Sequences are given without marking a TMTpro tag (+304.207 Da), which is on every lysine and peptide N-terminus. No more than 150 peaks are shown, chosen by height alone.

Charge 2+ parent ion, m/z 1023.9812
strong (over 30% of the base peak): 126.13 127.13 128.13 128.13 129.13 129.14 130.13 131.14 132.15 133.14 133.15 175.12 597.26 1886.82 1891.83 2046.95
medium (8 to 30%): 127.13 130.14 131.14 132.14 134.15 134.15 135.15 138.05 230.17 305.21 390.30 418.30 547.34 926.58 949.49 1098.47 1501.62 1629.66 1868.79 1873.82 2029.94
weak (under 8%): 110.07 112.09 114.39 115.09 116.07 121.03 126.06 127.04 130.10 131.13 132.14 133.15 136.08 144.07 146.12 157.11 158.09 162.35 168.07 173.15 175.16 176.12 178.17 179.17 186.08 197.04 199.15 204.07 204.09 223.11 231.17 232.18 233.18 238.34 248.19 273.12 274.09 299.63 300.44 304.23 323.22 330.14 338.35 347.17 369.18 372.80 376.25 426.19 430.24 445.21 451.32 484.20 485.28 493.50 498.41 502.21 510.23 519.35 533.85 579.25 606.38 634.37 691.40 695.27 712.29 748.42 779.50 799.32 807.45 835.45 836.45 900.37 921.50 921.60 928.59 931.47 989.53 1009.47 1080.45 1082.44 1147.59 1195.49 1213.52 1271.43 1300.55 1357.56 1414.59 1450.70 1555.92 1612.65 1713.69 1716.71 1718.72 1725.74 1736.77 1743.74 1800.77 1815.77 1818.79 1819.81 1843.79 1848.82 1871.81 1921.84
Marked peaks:
112.09 R-NH3 immonium
126.13 reporter
127.13 reporter
127.13 reporter
128.13 reporter
128.13 reporter
129.13 reporter
129.14 reporter
130.13 reporter
130.14 reporter
131.13 reporter
131.14 reporter
131.14 reporter
132.14 reporter
132.14 reporter
132.15 reporter
133.14 reporter
133.15 reporter
133.15 reporter
134.15 reporter
134.15 reporter
135.15 reporter
136.08 Y immonium
157.11 y1-H2O
158.09 y1-NH3
175.12 y1
176.12 y1 iso1
273.12 y2-NH3
305.21 tag ion
330.14 y3-NH3
347.17 y3
390.30 a1
418.30 b1
502.21 int PTTSD
510.23 y4
519.35 a2
547.34 b2
579.25 y5-H2O
597.26 y5
606.38 a3
634.37 b3
691.40 b4
695.27 y6-NH3
712.29 y6
748.42 b5
799.32 y7
807.45 a6
835.45 b6
836.45 b6 iso1
900.37 y8
921.50 a7
931.47 b7-H2O
949.49 b7
1080.45 y10-H2O
1098.47 y10
1147.59 b9
1195.49 y11-NH3
1450.70 b12
1612.65 y16-NH3
1629.66 y16
2046.95 precursor
Potential peptides:
1. LESGGSNPTTSDSYGDR: very strong
Modified residues: only the fixed ones
Elemental formula: C77[13C]7H132N22[15N]2O35
Precursor error: +0.8 ppm
Explained intensity: 76%
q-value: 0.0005
Organism: Homo sapiens
Measured neutral mass: 2045.948 Da

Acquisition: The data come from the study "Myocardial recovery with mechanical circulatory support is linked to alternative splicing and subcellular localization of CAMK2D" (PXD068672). The sample derives from Homo sapiens. Experimental condition: material: left ventricular myocardium. The peptides result from digestion with trypsin. The mass spectrometer used for acquisition was Q Exactive HF-X. Peaks come from MaxQuant's processed lists, in which most multiply charged fragments are given as 1+.